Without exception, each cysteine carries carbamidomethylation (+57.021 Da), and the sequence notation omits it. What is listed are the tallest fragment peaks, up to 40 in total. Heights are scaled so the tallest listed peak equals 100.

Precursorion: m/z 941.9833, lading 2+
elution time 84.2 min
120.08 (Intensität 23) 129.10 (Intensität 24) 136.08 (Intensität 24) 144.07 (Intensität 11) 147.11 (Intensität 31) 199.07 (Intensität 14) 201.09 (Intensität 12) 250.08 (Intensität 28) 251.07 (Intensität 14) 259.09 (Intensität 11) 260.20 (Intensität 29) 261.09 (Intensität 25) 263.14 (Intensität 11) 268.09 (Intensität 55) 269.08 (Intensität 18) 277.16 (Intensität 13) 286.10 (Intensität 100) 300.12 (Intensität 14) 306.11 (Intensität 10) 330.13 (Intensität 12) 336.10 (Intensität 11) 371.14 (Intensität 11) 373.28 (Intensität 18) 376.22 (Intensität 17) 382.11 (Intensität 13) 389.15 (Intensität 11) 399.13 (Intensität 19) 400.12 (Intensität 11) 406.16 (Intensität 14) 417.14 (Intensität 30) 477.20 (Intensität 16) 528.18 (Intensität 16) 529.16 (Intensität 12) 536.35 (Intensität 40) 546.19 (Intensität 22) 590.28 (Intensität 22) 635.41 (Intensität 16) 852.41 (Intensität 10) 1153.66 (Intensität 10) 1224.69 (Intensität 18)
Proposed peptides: {"[+42.0106]-ENMELAEEFIVYLLK": "very low"}
Peak annotations:
120.08 → imm(F)
129.10 → y(1)-H2O
136.08 → imm(Y)
144.07 → a(1)
147.11 → y(1)
201.09 → int AE
259.09 → int EE
260.20 → y(2)
261.09 → int ME
263.14 → int VY
268.09 → b(2)-H2O
269.08 → b(2)-NH3
277.16 → int YL
286.10 → b(2)
330.13 → int AEE
373.28 → y(3)
376.22 → int IVY
389.15 → a(3)
399.13 → b(3)-H2O
400.12 → b(3)-NH3
406.16 → int EEF
417.14 → b(3)
477.20 → int AEEF
528.18 → b(4)-H2O
529.16 → b(4)-NH3
536.35 → y(4)
546.19 → b(4)
635.41 → y(5)
1153.66 → y(9)
1224.69 → y(10)

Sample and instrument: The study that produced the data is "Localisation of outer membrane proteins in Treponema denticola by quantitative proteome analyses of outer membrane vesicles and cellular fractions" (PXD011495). Sample from Treponema denticola ATCC 35405. Recorded for this sample: strain: ATCC 35405. The protein sample was treated with trypsin for digestion. Fragmentation by HCD; spectra measured on Q Exactive.